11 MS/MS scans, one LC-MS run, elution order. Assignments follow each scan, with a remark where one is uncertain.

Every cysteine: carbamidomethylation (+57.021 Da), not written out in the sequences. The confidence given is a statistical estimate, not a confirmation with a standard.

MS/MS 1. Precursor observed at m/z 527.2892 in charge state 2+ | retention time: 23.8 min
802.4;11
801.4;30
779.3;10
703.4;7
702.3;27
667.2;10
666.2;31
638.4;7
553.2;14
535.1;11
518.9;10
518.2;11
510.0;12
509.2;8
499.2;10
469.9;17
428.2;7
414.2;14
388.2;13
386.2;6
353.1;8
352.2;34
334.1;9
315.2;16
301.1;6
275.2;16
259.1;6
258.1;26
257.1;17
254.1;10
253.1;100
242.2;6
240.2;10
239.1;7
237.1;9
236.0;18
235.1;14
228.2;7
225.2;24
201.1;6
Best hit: N(+0.98)HVSNILQK (confidence 0.98)
Modified residues: deamidation on N1 | Intensity explained: 72% | Order not shown by the fragments: S4-N5, Q8-K9
Peaks accounted for:
b2-H2O	235.1
b2-NH3	236.0
b2	253.1
y2-H2O	257.1
y2-NH3	258.1
y2	275.2
b3-H2O	334.1
b3	352.2
b3 isotope	353.1
y3	388.2
y8(2+)	469.9
parent-H2O(2+)	518.2
b5-H2O	535.1
b5	553.2
a6	638.4
b6	666.2
b6 isotope	667.2
y6	702.3
y6 isotope	703.4
b7	779.3
y7	801.4
y7 isotope	802.4

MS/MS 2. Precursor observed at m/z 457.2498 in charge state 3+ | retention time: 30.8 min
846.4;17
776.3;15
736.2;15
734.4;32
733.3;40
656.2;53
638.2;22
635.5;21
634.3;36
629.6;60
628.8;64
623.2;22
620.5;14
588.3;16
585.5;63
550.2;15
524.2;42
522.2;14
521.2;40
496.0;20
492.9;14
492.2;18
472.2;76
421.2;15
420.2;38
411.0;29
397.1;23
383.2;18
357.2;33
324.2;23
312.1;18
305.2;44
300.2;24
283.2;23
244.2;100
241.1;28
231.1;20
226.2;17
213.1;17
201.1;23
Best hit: LSADHLVITN(+0.98)GTK (confidence 0.99)
Modified residues: deamidation on N10 | Intensity explained: 48% | Order not shown by the fragments: G11-K13
Peaks accounted for:
b2	201.1
y2-NH3	231.1
a3	244.2
y3	305.2
y4	420.2
y9(2+)	492.2
y5	521.2
y5 isotope	522.2
b5	524.2
y10(2+)	550.2
y11(2+)	585.5
y12(2+)	628.8
y6	634.3
y7	733.3
b7	736.2
y8	846.4

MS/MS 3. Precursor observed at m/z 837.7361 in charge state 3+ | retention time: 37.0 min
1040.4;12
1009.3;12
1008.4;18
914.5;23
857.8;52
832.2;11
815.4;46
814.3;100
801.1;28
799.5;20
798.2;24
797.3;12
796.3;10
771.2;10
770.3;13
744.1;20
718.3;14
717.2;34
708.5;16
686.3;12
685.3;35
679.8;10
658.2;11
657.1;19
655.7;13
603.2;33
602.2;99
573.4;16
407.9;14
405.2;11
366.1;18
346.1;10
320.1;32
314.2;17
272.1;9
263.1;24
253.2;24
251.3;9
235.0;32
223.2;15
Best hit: DFGIDHIINAGGGVHGHPN(+0.98)GAQGGGR (confidence 0.90) or DFGIDHIINAGGGVHGHPNGAQ(+0.98)GGGR (confidence 0.05)
The doubt is over which residue is modified.
Modified residues: deamidation on N19 | Intensity explained: 78% | Order not shown by the fragments: D5-H6, N9-A10, G12-V14, G16-H17, G20-Q22, G23-R26
Peaks accounted for (top candidate):
a2	235.0
b2	263.1
y3-NH3	272.1
b3	320.1
y4	346.1
a4	405.2
y9(2+)	407.9
y12(2+)	573.4
y7	602.2
y7 isotope	603.2
y15(2+)	679.8
b6	685.3
b6 isotope	686.3
y16(2+)	708.5
y8	717.2
y8 isotope	718.3
y9-H2O	796.3
y9-NH3	797.3
b7	798.2
y25(3+)	799.5
y18(2+)	801.1
y9	814.3
y9 isotope	815.4
y19(2+)	857.8
y11	1008.4
y11 isotope	1009.3
y22(2+)	1040.4

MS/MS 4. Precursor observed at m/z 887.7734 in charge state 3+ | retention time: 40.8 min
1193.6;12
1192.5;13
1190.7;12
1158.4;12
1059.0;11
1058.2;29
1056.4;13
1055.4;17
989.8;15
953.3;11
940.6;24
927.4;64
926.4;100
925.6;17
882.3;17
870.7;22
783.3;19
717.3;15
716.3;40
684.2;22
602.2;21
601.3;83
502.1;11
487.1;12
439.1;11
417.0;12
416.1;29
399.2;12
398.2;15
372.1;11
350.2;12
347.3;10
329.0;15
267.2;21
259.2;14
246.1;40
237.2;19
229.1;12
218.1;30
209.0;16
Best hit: NMTSIHVIDCIGQHEPIN(+0.98)NAGIAR (confidence 0.70) or NMTSIHVIDCIGQHEPINN(+0.98)AGIAR (confidence 0.25)
The doubt is over which residue is modified.
Peaks accounted for (top candidate):
a2	218.1
y2-NH3 or b2-NH3	229.1
y2	246.1
b3-H2O	329.0
b3	347.3
y4-H2O	398.2
y4 or b4-H2O	416.1
y5	487.1
y6	601.3
y6 isotope	602.2
b6	684.2
y7	716.3
y7 isotope	717.3
b7	783.3
y9	926.4
y9 isotope	927.4
y18(2+)	989.8
y10	1055.4
y10 isotope	1056.4
y19(2+)	1058.2
y21(2+)	1158.4
y11	1192.5
y11 isotope	1193.6

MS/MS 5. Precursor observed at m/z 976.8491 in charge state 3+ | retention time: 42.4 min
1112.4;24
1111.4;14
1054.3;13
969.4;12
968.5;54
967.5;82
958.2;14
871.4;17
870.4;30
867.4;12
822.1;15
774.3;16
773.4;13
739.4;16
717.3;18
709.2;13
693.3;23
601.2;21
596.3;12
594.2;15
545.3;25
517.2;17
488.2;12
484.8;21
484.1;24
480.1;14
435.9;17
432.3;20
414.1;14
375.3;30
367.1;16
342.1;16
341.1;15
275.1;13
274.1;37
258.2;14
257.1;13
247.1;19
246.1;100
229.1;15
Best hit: CLTGLYKPDKGDILIEGSPPGDINVQK as its M+1 isotope (confidence 0.90)
Modified residues: only the fixed ones | Intensity explained: 55% | Order not shown by the fragments: C1-L2, Y6-E16, G17-S18, G21-D22, N24-K27
Peaks accounted for:
a2	246.1
b2	274.1
b3	375.3
b4-H2O	414.1
b4	432.3
y8(2+)	435.9
y4	488.2
b5	545.3
y5	601.2
y7	773.4
y8	870.4
y8 isotope	871.4
y9	967.5
y9 isotope	968.5
y11	1111.4

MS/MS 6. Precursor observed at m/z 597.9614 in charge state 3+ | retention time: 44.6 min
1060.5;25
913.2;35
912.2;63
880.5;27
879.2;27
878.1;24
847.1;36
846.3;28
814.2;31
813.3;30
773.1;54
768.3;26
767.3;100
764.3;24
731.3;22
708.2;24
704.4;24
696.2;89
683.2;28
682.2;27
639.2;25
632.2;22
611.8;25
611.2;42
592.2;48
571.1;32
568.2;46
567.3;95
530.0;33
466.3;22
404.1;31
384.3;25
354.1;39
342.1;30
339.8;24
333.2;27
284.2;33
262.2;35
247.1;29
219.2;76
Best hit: GFT(-18.01)PWPDELAETYRK (confidence 0.85)
Modified residues: dehydration on T3 | Intensity explained: 52% | Order not shown by the fragments: G1-F2, T3-P4, P6-E8, Y13-K15
Peaks accounted for:
y4(2+)	284.2
y6(2+)	384.3
y3	466.3
y13(3+)	530.0
y4	567.3
y4 isotope	568.2
b5	571.1
parent-H2O(3+)	592.2
y10(2+)	611.2
y5	696.2
y11(2+)	704.4
y6	767.3
y6 isotope	768.3
b14-H2O(2+)	814.2
y7	880.5
b8	912.2
b8 isotope	913.2

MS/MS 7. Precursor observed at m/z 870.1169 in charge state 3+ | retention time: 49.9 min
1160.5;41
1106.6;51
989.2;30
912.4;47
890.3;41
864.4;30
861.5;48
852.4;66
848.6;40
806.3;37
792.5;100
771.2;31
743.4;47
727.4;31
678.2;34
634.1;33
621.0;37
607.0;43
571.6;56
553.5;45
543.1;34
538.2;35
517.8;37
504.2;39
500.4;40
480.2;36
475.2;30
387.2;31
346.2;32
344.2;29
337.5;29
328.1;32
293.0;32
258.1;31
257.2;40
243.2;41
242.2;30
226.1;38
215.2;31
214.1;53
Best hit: GRPVFWFHGGVGGVEIYQQFAQK as its M+1 isotope (confidence 0.90)
Modified residues: none | Intensity explained: 29% | Order not shown by the fragments: G1-R2, P3-W6, H8-V11, E15-I16, Y17-F20, A21-K23
Peaks accounted for:
b2	214.1
y2-H2O	257.2
y3-H2O	328.1
y3	346.2
y4-H2O	475.2
b11(2+)	621.0
b13(2+)	678.2
b14(2+)	727.4
b6	743.4
b16(2+)	848.6
b7	890.3
y7	912.4

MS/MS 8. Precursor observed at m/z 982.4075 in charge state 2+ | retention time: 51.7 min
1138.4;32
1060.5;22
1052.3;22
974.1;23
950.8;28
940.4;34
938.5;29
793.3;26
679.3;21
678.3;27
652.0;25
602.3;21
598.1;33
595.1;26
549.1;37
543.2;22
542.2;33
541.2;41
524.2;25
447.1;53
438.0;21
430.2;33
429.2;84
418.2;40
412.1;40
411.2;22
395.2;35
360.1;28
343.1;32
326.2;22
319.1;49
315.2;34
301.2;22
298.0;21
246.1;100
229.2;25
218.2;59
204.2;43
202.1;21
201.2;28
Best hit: NMNSIADDYFDEMVN(+0.98)GK (confidence 0.99)
Modified residues: deamidation on N15 | Intensity explained: 52% | Order not shown by the fragments: N1-M2, I5-Y9, G16-K17
Peaks accounted for:
y2	204.2
a2	218.2
b2	246.1
y3-H2O	301.2
y3	319.1
b3-NH3	343.1
b3	360.1
y4	418.2
b4-H2O	429.2
b4-H2O isotope	430.2
b4	447.1
y5	549.1
y6	678.3
y7	793.3
y8	940.4
parent-NH3(2+)	974.1

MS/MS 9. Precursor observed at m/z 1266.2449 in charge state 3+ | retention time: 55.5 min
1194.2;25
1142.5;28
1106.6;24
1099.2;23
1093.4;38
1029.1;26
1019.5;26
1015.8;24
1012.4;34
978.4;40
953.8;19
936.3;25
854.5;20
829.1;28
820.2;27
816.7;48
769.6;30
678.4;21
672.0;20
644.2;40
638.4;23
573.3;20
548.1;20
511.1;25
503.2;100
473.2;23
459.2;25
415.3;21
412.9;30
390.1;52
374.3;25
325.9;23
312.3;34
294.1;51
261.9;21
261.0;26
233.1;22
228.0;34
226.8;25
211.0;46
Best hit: IPYEPENEGDELQVQIAVDDADHSISDTYEEFK as its M+1 isotope (confidence 0.85)
Modified residues: none | Intensity explained: 24% | Order not shown by the fragments: I1-P2, P5-D19, D20-D22, H23-E31, F32-K33
Peaks accounted for:
b2	211.0
y2	294.1
b3	374.3
b4	503.2
y11(2+)	678.4
y14(2+)	829.1
y16(2+) or y25-H2O(3+)	936.3

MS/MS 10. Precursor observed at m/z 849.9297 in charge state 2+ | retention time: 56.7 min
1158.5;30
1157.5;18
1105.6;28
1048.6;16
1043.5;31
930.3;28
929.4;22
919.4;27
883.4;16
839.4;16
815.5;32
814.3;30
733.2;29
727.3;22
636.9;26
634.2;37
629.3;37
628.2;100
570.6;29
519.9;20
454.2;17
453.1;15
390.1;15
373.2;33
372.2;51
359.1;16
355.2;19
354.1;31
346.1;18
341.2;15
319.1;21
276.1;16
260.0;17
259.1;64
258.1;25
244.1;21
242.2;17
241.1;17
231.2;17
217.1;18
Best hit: EELVADLDSVPENIR (confidence 0.99)
Modified residues: none | Intensity explained: 42% | Order not shown by the fragments: V4-A5, D6-L7, P11-R15
Peaks accounted for:
a2	231.2
b2-H2O	241.1
b2	259.1
b3-H2O	354.1
b3	372.2
b4-H2O	453.1
b4-NH3	454.2
y5	628.2
y5 isotope	629.3
y6	727.3
y7	814.3
y8	929.4
y10	1157.5

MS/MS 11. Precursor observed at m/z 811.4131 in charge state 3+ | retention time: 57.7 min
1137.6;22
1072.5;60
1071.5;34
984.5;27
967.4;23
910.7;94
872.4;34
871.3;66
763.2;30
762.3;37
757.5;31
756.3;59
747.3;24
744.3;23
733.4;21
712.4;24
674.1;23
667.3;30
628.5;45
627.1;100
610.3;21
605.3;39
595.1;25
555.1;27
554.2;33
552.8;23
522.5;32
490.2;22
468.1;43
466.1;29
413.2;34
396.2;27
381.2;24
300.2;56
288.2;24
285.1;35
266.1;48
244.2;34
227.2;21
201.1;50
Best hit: QTGYGIAAPALADMSLDEPEIIR as its M+1 isotope (confidence 0.90)
Modified residues: none | Intensity explained: 46% | Order not shown by the fragments: Q1-A8, P9-L11, A12-M14, P19-E20, I22-R23
Peaks accounted for:
y3(2+)	201.1
y2	288.2
b5-NH3	490.2
b11(2+)	522.5
y5-NH3	610.3
y5	627.1
b7-NH3	674.1
b8-H2O	744.3
y6	756.3
y6 isotope	757.5
b8	762.3
y7	871.3
y7 isotope	872.4
y8-NH3	967.4
y8	984.5
y9	1071.5
b21(2+)	1072.5

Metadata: The origin of the sample is Bacillus subtilis subsp. subtilis NCIB 3610 = ATCC 6051 = DSM 10. Experimental condition: strain: NCIB 3610; material: pellicle biofilm cells; time: 28 h. Digestion was done with trypsin. The method of fragmentation was HCD. Fragment tolerance: 0.5 m/z.